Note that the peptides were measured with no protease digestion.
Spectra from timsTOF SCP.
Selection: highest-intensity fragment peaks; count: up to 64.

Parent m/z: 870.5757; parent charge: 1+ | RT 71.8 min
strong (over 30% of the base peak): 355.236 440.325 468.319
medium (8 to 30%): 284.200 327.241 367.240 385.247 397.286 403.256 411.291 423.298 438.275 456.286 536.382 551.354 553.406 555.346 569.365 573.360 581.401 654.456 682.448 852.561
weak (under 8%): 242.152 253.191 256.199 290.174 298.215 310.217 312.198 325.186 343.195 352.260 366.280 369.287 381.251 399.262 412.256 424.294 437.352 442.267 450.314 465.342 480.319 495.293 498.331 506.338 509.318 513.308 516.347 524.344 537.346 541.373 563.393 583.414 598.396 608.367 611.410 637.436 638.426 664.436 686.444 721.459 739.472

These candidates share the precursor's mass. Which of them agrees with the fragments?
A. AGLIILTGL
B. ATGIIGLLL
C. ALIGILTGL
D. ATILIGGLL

Select C (ALIGILTGL). Matches (b and y ions) = 9 for A, 4 for B, 11 for C and 3 for D.

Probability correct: 90%
Interpreted peaks: 290.174 y3, 403.256 y4, 516.347 y5, 573.360 y6, 686.444 y7, 298.215 b3, 355.236 b4, 468.319 b5, 581.401 b6, 682.448 b7, 739.472 b8, 385.247 y4-H2O, 498.331 y5-H2O, 555.346 y6-H2O, 450.314 b5-H2O, 563.393 b6-H2O, 664.436 b7-H2O, 721.459 b8-H2O, 327.241 a4, 440.325 a5, 553.406 a6, 654.456 a7, 852.561 precursor-H2O, 284.200 int. LIG, 397.286 int. LIGI